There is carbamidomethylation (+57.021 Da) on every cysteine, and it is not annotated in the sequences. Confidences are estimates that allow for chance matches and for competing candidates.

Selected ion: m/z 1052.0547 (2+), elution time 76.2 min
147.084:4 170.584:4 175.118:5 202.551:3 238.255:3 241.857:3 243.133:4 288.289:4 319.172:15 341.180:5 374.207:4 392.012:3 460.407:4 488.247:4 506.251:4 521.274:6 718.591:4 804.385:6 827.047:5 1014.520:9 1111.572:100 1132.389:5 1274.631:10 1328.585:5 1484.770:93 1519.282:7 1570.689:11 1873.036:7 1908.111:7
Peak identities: 175.118 = y1 +R, 319.172 = y3 +GS, 804.385 = y8, 1014.520 = y10 +PL, 1111.572 = y11 +P, 1274.631 = y12 +Y, 1484.770 = y14 +PL, 374.207 = internal PLY, 521.274 = internal FPLY
Best match: LSSLAFPLYPPLPATTDGSR (0.90)
Molecular formula: C97H151N23O29 | Calculated mass: 2102.1048 Da | Error: -4.7 ppm | Backbone bonds with an ion: 7 of 19 | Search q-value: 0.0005 | Protein match: Putative sfrs11 protein (G4V7Z2) | Protein's organism: Schistosoma mansoni

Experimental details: Taxonomy: Schistosoma mansoni. Sample conditions: material: esophageal fragment of adult worm; time: adult, 45 days after mouse infection. Digest: trypsin. Measured on Q Exactive HF.